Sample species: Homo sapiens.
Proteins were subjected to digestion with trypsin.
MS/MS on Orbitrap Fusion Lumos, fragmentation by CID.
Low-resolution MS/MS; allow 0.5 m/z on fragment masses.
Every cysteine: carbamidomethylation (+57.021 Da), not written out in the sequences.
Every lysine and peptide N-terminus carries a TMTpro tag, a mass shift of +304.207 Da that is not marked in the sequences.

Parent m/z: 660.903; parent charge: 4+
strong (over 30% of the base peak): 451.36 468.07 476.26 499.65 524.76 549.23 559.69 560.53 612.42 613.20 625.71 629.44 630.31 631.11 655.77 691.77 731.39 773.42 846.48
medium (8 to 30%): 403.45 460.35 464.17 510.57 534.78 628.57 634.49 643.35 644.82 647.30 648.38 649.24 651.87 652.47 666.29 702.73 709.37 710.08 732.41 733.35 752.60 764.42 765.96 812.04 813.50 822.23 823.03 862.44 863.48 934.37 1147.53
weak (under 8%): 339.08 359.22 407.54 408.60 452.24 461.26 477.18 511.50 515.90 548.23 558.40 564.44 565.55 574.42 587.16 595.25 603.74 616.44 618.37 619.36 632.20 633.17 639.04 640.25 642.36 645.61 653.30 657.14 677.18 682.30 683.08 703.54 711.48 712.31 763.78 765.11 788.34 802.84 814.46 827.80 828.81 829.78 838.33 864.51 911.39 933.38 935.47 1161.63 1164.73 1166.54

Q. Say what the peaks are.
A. 451.36 -> y1 | 612.42 -> y5²⁺ | 773.42 -> y8²⁺ | 629.44 -> y12³⁺ | 628.57 -> b3 | 549.23 -> b8²⁺ | 709.37 -> b11²⁺ | 452.24 -> y1 13C

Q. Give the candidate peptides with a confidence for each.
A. LLPQGLAVYASPENKK
Estimated confidence: 99%

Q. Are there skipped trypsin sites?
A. Missed sites: 1, after K15.

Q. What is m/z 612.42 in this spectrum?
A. The m/z 612.42 peak is y5²⁺, meaning the last 5 residues (PENKK), charge 2+.

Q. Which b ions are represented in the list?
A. b3, b8 and b11.